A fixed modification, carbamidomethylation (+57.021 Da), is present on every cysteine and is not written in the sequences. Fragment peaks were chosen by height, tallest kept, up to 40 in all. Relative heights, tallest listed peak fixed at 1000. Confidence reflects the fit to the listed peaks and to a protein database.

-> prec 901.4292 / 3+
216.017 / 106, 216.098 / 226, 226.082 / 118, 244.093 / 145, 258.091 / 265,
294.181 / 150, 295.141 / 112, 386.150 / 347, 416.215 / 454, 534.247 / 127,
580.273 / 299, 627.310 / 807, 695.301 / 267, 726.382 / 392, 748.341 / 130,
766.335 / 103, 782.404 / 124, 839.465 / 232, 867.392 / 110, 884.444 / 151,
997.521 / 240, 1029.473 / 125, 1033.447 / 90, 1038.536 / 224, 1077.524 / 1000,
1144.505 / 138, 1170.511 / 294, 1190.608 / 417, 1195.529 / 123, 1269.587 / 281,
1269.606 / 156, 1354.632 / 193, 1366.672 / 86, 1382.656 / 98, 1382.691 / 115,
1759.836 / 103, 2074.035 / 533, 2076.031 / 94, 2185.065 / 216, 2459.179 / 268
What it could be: {"NEPCQPAFGFQHVLPLTAN[Deamidated]GNDFK": "high"}
Modified residues: deamidation on N19
Chemical formula: C121H176N32O37S
Theoretical neutral mass: 2701.2595 Da
Share of listed intensity explained: 50%
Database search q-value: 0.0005
Neutral mass: 2701.266 Da
Assigned peaks: a2 at 216.098, b2-18 at 226.082, b2 at 244.093, internal PC at 258.091, y2 at 294.181, internal PCQ at 386.150, y5 at 580.273, y6 at 695.301, y7 at 766.335, y8 at 867.392, y10 at 1077.524, y11 at 1190.608, b23-18^2+ at 1269.587, y19 at 2074.035, y20-17 at 2185.065, y22 at 2459.179

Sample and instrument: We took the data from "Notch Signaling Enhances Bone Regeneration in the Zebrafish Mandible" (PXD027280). The sample derives from Danio rerio. Conditions of this sample: material: regenerating mandible tissue. Enzyme used for proteolysis: trypsin. Instrument used: Q Exactive HF. Charge deconvolution was applied to those fragments whose charge was readable.